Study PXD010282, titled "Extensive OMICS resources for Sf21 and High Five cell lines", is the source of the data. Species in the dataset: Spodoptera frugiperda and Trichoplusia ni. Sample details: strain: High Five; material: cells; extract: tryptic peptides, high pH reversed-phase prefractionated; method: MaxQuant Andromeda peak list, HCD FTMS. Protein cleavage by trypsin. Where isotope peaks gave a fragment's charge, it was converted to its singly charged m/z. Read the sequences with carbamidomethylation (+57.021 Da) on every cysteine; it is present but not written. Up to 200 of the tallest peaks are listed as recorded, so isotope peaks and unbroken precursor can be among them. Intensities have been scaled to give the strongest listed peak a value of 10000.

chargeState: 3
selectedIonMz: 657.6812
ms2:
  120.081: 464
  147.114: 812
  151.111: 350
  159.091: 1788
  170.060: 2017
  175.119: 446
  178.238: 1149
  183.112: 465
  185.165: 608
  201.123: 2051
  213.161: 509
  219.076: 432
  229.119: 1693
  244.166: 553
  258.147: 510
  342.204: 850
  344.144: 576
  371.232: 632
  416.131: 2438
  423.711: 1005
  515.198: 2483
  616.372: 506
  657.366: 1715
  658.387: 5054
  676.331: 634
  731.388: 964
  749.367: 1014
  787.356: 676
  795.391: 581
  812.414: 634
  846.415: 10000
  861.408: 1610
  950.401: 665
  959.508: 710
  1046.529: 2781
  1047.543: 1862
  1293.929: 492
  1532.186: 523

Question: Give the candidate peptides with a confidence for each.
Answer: LVEDIQNISDIDLDQLK, high, 99%

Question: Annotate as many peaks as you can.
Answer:
  147.114 y1
  185.165 a2
  213.161 b2
  342.204 b3
  344.144 int VED
  371.232 y3-NH3
  616.372 y5
  731.388 y6
  795.391 b7-NH3
  812.414 b7
  959.508 y8
  1046.529 y9

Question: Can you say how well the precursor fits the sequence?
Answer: Against the calculated m/z of 657.6809, the error is +0.5 ppm.

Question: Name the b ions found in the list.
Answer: b2, b3 and b7.

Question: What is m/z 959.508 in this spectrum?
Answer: The annotation at m/z 959.508 is y8, which stands for the last 8 residues (DIDLDQLK), charge 1+.

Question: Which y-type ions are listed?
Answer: y1, y5, y6, y8 and y9.